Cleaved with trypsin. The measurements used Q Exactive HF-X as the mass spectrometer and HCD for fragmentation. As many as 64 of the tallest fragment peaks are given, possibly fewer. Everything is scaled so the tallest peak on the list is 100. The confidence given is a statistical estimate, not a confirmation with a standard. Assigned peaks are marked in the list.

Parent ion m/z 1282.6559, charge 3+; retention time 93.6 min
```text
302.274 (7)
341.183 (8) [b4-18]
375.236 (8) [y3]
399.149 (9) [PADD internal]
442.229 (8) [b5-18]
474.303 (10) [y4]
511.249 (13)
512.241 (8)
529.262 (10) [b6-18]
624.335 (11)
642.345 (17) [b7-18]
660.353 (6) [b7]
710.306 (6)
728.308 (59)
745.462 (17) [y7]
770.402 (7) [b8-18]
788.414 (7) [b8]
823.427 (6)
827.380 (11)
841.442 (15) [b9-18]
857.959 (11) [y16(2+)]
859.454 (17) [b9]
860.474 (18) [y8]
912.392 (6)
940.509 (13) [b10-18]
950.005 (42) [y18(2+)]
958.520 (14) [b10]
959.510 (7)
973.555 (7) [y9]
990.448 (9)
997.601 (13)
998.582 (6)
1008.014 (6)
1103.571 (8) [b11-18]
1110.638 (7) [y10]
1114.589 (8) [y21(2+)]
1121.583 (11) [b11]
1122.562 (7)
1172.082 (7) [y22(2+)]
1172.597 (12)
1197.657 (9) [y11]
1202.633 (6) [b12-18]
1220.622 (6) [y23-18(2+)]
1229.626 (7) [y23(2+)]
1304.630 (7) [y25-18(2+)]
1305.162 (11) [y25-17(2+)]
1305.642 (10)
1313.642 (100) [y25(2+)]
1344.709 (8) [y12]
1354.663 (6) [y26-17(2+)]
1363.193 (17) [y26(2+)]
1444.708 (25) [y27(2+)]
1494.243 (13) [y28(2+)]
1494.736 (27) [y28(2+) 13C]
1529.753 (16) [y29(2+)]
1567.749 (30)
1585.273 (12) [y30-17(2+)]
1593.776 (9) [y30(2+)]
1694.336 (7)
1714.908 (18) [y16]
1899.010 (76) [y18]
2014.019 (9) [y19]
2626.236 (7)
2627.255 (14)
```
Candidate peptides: {"TGSITSIQAVYVPADDLTDPSPATTFSHLDATVVLSR": "confident, 99%"}
Mods: none
Elemental formula: C169H269N43O59
Share of listed intensity explained: 72%
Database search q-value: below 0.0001
Precursor neutral mass: 3844.946 Da